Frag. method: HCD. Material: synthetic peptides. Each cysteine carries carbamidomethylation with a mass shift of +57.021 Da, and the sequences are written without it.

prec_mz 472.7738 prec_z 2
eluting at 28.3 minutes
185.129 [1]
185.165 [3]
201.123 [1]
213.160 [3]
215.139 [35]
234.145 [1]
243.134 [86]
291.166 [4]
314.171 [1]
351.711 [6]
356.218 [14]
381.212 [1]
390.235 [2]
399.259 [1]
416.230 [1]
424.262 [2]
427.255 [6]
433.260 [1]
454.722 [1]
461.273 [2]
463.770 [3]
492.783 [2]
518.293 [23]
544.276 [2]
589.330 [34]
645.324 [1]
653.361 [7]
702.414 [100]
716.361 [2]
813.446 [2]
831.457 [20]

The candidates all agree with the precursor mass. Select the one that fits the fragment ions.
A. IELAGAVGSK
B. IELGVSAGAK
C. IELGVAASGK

Candidate A, IELAGAVGSK. Ion matches (b and y): 13 for A, 7 for B and 8 for C.

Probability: 99%
Fragment ions: 185.129 = internal-LA, 215.139 = a2, 234.145 = y2, 243.134 = b2, 291.166 = y3, 314.171 = internal-ELA, 351.711 = y8²⁺, 356.218 = b3, 390.235 = y4, 399.259 = a4, 416.230 = y9²⁺, 427.255 = b4, 461.273 = y5, 463.770 = prec-H2O²⁺, 518.293 = y6, 589.330 = y7, 702.414 = y8, 813.446 = y9-H2O, 831.457 = y9